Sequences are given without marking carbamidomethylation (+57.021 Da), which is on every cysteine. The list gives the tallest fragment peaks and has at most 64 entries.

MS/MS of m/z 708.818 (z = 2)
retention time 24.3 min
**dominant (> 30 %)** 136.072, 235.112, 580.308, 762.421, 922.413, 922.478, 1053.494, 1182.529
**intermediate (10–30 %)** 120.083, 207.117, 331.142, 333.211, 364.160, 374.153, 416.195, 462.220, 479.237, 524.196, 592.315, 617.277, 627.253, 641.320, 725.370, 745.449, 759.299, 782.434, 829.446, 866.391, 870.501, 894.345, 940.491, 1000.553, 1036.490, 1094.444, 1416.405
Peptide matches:
  AYEMCGICVVSK: 99%
Formula: C59H97N15O19S3
Explained intensity: 49%
Backbone bonds with an ion: 6 of 11
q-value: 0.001
Protein's organism: Opisthorchis viverrini
Neutral mass: 1415.621 Da
Matched peaks: a2 207.117 | b2 235.112 | int CGI 331.142 | y3 333.211 | b3 364.160 | y5 592.315 | y7 762.421 | y8 922.478 | y9-NH3 1036.490 | y9 1053.494 | y10 1182.529

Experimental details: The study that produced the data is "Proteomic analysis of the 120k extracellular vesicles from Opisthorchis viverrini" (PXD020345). The sample analysed here came from Opisthorchis viverrini. The sample: material: 120k extracellular vesicles from adult worm excretory/secretory products; medium: RPMI 1640 with 1% glucose; extract: intravesicular cargo proteins (sonication release); fraction: gel slice 2. The digestion used trypsin. Acquisition was done on TripleTOF 6600.